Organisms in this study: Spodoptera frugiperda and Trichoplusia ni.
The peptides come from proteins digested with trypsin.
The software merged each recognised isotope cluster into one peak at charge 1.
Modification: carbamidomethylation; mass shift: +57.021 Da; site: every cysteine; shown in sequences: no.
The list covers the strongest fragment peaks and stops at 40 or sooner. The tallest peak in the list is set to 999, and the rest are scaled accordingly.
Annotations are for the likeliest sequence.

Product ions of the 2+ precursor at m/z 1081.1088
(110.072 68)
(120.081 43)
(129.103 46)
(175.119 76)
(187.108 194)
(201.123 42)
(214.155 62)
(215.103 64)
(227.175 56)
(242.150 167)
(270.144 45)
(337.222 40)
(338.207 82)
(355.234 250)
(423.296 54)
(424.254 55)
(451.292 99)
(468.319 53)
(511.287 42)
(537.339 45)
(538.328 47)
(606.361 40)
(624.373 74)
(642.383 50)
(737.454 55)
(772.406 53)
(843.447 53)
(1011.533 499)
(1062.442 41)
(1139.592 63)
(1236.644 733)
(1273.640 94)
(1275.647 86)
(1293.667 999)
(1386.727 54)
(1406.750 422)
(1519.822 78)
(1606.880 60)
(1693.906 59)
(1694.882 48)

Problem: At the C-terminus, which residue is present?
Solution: Arginine, written R.

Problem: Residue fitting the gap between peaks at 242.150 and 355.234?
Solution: Gap of 113.084 observed, consistent with residue mass 113.084 for leucine or isoleucine (L/I).

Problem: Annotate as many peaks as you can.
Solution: 175.119 = y1, 772.406 = y9, 843.447 = y10, 1011.533 = y12, 1139.592 = y14, 1236.644 = y15, 1293.667 = y16, 1406.750 = y17, 1519.822 = y18, 1606.880 = y19, 1693.906 = y20, 242.150 = b2, 355.234 = b3, 468.319 = b4, 642.383 = b6, 337.222 = b3-H2O, 338.207 = b3-NH3, 451.292 = b4-NH3, 537.339 = b5-H2O, 538.328 = b5-NH3, 624.373 = b6-H2O, 737.454 = b7-H2O, 214.155 = a2, 201.123 = internal-LS, 227.175 = internal-LL

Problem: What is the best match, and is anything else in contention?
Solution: QLLLSSLLGPGAPAAGAQAAAGAR (0.99)